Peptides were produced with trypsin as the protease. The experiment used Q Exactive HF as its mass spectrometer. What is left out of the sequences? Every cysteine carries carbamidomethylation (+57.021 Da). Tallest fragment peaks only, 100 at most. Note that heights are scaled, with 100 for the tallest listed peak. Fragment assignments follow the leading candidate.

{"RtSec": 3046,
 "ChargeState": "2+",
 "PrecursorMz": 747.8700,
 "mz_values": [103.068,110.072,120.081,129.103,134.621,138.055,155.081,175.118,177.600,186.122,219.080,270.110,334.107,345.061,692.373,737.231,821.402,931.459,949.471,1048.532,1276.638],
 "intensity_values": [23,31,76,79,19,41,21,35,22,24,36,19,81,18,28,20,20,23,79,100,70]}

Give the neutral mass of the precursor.
That works out to 1493.725 Da: (m/z − 1.00728) × 2.

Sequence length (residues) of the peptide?
The peptide has 12 residues.

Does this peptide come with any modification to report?
Yes. To be listed: oxidation on M2.

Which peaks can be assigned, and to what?
120.081 → imm(F)
155.081 → b2-CH4SO
175.118 → y1
219.080 → b2
270.110 → b3-CH4SO
334.107 → b3
692.373 → y5
821.402 → y6
931.459 → y7-H2O
949.471 → y7
1048.532 → y8
1276.638 → y10

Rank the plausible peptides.
AM(ox)DLVQEEFLQR
P(correct): 99%
Other possibilities: none